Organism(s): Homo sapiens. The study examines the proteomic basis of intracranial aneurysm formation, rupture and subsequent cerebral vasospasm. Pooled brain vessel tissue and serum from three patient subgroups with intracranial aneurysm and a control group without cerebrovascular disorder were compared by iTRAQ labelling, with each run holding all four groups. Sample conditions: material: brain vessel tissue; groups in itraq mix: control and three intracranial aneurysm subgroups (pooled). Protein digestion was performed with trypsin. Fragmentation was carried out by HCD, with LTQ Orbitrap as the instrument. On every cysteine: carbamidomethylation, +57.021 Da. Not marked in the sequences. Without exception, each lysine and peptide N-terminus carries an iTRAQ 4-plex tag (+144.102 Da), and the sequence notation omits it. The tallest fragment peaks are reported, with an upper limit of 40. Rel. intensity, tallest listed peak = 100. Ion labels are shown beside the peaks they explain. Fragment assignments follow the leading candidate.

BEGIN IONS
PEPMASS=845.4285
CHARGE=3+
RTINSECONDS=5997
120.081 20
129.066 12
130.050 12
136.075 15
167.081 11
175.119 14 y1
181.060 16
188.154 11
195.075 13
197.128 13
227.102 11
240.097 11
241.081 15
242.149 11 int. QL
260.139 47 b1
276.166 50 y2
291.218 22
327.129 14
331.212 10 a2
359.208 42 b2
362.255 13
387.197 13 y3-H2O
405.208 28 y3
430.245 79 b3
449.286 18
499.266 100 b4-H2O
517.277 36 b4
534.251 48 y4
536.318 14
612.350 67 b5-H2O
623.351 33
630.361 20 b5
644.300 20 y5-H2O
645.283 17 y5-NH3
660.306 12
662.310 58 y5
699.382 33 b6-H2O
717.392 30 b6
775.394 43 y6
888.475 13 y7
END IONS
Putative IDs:
1. DVASLSSQLQDTQELLQEETR: 99%
Modified residues: only the fixed ones
Formula: C102[13C]3H176N29[15N]O42
Theoretical neutral mass: 2533.2629 Da
Share of listed intensity explained: 73%
Bond coverage: 13 of 20
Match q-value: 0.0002
From protein: Myosin-11 (MYH11, P35749)
Taxon: Homo sapiens